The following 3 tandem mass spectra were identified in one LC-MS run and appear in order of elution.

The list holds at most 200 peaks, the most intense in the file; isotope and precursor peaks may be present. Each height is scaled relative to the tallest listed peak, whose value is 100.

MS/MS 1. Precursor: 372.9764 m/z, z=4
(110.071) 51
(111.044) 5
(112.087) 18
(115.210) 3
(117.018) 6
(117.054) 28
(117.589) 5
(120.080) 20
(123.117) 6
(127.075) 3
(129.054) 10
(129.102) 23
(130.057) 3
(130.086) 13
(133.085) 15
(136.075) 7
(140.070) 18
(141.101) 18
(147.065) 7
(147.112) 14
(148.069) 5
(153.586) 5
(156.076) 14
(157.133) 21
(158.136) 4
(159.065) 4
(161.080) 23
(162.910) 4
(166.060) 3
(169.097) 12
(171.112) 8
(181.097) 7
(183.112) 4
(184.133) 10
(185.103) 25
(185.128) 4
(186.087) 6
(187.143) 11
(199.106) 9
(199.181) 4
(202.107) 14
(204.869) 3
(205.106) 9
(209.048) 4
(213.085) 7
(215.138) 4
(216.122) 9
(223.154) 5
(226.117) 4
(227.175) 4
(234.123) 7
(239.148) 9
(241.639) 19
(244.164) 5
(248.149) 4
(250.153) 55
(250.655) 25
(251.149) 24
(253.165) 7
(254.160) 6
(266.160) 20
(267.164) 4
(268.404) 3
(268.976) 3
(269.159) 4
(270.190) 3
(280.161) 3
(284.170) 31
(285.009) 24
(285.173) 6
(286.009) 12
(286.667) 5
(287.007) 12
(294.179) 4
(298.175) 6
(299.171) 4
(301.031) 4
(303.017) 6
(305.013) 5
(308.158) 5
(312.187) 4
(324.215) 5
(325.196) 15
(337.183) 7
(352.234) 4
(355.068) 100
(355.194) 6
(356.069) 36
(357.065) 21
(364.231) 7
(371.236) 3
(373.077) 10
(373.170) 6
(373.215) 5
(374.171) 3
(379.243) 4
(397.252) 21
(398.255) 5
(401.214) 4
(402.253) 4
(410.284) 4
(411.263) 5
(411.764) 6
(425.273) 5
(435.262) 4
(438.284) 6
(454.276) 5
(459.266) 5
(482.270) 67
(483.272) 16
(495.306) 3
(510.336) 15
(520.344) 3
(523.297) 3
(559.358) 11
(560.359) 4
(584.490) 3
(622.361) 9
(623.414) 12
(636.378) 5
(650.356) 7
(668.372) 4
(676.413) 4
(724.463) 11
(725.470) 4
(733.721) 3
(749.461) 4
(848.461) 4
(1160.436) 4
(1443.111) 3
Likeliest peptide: ETIRPAPTLILHK, very high
Organism: Nitrospira moscoviensis; Order taken from the database: E1-R4
Peak annotations: 110.071 is immonium H; 112.087 is immonium R-NH3; 129.102 is y1-H2O+; 130.086 is y1-NH3+; 147.112 is y1+; 213.085 is b2-H2O+; 241.639 is b4-H2O++; 266.160 is y2-H2O+; 267.164 is y2-H2O+ M+1; 284.170 is y2+; 285.173 is y2+ M+1; 294.179 is int(PTL-H2O); 299.171 is b5++; 312.187 is int(PTL); 325.196 is int(RPA); 364.231 is int(ILH); 371.236 is int(TIR); 379.243 is y3-H2O+; 397.252 is y3+; 398.255 is y3+ M+1; 402.253 is y7-H2O++; 411.263 is y7++; 425.273 is int(PTLI); 482.270 is b4-H2O+; 483.272 is b4-H2O+ M+1; 495.306 is y9++; 510.336 is y4+; 623.414 is y5+; 650.356 is b6-H2O+; 668.372 is b6+; 724.463 is y6+; 725.470 is y6+ M+1; 848.461 is b8-H2O+

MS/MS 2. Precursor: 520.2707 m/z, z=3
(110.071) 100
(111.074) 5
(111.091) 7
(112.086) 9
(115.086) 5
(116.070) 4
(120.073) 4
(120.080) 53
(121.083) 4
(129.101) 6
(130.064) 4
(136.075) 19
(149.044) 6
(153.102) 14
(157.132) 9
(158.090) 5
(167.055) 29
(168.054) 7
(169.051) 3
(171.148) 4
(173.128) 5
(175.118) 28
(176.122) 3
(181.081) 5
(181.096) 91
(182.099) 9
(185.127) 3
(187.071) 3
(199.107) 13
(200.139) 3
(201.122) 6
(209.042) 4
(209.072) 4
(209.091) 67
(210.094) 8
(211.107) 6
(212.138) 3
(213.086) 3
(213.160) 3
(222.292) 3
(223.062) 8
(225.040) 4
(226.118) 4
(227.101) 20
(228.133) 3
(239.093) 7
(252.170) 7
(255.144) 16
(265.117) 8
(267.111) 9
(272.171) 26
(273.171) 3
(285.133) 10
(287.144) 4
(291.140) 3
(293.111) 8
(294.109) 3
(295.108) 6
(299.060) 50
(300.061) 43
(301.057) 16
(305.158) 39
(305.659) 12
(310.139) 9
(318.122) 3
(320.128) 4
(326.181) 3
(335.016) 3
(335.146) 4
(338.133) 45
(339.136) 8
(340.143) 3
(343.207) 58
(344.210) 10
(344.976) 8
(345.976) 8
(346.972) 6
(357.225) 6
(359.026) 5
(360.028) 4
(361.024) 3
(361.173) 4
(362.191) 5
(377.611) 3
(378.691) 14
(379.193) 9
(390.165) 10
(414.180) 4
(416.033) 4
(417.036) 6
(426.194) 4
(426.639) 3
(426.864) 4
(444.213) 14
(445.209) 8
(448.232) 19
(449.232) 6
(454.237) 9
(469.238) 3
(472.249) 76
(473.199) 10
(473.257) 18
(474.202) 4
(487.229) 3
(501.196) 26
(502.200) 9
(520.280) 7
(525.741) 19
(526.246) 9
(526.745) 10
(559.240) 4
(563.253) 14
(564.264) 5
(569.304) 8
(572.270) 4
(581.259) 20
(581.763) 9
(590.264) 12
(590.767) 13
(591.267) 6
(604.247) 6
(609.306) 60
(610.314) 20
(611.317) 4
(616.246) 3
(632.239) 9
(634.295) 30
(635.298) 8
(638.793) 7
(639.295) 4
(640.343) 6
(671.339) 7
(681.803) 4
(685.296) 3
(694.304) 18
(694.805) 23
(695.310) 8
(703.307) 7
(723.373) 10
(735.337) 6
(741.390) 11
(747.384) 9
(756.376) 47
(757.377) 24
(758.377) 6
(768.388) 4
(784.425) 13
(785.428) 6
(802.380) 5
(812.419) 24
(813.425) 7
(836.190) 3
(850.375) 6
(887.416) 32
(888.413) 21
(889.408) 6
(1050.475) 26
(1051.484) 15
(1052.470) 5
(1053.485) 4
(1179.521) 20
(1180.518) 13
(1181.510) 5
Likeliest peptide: SIRPDATAIADLC(cam)R, high
Organism: Nitrospira moscoviensis; Order taken from the database: S1-I2, P4-D5
Peak annotations: 112.086 is immonium R-NH3; 158.090 is y1-NH3+; 173.128 is a2+; 175.118 is y1+; 176.122 is y1+ M+1; 201.122 is b2+; 318.122 is y2-NH3+; 335.146 is y2+; 357.225 is b3+; 362.191 is b7-H2O++; 448.232 is y3+; 449.232 is y3+ M+1; 563.253 is y4+; 569.304 is b5+; 634.295 is y5+; 635.298 is y5+ M+1; 640.343 is b6+; 671.339 is y12-NH3++; 723.373 is b7-H2O+; 741.390 is b7+; 747.384 is y6+; 784.425 is a8+; 785.428 is a8+ M+1; 812.419 is b8+; 813.425 is b8+ M+1

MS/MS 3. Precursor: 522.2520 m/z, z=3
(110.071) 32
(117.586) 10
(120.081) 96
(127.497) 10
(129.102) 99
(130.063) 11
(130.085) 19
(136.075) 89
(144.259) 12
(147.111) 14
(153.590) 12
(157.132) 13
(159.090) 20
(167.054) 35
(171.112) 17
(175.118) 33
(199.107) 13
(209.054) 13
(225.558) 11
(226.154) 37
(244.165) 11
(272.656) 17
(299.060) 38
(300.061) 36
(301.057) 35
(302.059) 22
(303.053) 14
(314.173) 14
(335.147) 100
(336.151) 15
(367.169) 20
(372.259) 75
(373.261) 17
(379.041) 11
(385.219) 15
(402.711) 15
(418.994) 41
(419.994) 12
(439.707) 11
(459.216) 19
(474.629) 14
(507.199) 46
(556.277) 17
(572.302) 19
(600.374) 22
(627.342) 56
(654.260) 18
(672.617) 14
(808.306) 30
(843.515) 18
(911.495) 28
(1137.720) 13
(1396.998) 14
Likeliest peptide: LDRLELGNFGDC(cam)R, very high
Organism: Nitrospira moscoviensis; Order taken from the database: L1-R3, L4-E5, L6-N8, G10-D11
Peak annotations: 120.081 is immonium F; 175.118 is y1+; 314.173 is b5++; 335.147 is y2+; 336.151 is y2+ M+1; 385.219 is b3+; 507.199 is y4+; 627.342 is b5+; 654.260 is y5+; 808.306 is y7-NH3+; 911.495 is b8+

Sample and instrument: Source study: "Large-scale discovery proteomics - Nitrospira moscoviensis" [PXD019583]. The sample analysed here came from Nitrospira moscoviensis. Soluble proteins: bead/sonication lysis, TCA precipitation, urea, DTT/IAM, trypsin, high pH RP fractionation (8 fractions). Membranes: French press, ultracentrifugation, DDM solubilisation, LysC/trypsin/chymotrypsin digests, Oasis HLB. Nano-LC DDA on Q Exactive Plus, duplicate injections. The protease used was trypsin.